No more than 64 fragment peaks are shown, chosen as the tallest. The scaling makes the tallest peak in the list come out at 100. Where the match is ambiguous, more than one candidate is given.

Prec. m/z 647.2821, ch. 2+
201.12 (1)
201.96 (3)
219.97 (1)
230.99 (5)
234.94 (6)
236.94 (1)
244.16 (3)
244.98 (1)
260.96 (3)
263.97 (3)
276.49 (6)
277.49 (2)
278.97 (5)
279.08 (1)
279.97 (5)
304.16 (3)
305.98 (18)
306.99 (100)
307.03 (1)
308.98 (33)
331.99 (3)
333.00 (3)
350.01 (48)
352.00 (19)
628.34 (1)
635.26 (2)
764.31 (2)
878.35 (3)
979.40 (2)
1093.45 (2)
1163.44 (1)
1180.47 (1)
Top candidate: LSNTNETDDER
P(correct): 0.90
Modified residues: none | Theoretical neutral mass: 1292.5481 Da | Precursor error: +1.2 ppm | Explained intensity: 6% | Bonds covered: 7 of 10 | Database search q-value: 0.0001 | Measured neutral mass: 1292.550 Da | Order not shown by the fragments: T7-D9, E10-R11
Fragment matches:
  304.16 y2
  635.26 y5
  764.31 y6
  878.35 y7
  979.40 y8
  1093.45 y9
  1180.47 y10
  201.12 b2
  1163.44 y10-NH3

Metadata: Sample conditions: organism: Saccharomyces cerevisiae. Proteins were cut into peptides with trypsin. Frag. method: HCD.